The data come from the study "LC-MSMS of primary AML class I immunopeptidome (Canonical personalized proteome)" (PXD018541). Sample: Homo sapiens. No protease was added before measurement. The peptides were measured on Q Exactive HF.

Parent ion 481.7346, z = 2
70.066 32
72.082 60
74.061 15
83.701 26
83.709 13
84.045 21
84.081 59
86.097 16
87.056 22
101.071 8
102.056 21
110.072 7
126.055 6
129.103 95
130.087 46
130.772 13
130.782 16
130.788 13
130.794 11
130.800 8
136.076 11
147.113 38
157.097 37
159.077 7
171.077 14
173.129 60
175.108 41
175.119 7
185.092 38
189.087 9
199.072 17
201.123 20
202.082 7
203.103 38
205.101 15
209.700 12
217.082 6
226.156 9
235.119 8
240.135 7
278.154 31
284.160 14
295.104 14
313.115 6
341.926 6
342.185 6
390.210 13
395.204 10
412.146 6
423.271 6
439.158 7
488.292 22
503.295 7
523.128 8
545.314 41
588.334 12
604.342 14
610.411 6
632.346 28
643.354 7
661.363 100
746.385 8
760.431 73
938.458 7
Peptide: ESNSGPLMK (confidence 99%)
Elemental formula: C39H67N11O15S | Theoretical neutral mass: 961.4539 Da | Error: +0.8 ppm | Intensity explained: 38% | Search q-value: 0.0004 | Protein match: Protein phosphatase 1D (PPM1D, O15297)
Assigned peaks:
70.066 32 immonium P
72.082 60 unassigned
74.061 15 unassigned
83.701 26 unassigned
83.709 13 unassigned
84.045 21 immonium E-H2O
84.081 59 immonium K-NH3
86.097 16 immonium L/I
87.056 22 immonium N
101.071 8 unassigned
102.056 21 a1
110.072 7 unassigned
126.055 6 unassigned
129.103 95 y1-H2O
130.087 46 y1-NH3
130.772 13 unassigned
130.782 16 unassigned
130.788 13 unassigned
130.794 11 unassigned
130.800 8 unassigned
136.076 11 unassigned
147.113 38 y1
157.097 37 unassigned
159.077 7 unassigned
171.077 14 unassigned
173.129 60 unassigned
175.108 41 unassigned
175.119 7 unassigned
185.092 38 unassigned
189.087 9 a2
199.072 17 b2-H2O
201.123 20 unassigned
202.082 7 unassigned
203.103 38 unassigned
205.101 15 unassigned
209.700 12 unassigned
217.082 6 b2
226.156 9 unassigned
235.119 8 unassigned
240.135 7 unassigned
278.154 31 y2
284.160 14 unassigned
295.104 14 unassigned
313.115 6 b3-H2O
341.926 6 unassigned
342.185 6 int. PLM
390.210 13 unassigned
395.204 10 unassigned
412.146 6 unassigned
423.271 6 unassigned
439.158 7 unassigned
488.292 22 y4
503.295 7 unassigned
523.128 8 unassigned
545.314 41 y5
588.334 12 unassigned
604.342 14 unassigned
610.411 6 unassigned
632.346 28 y6
643.354 7 unassigned
661.363 100 unassigned
746.385 8 y7
760.431 73 unassigned
938.458 7 unassigned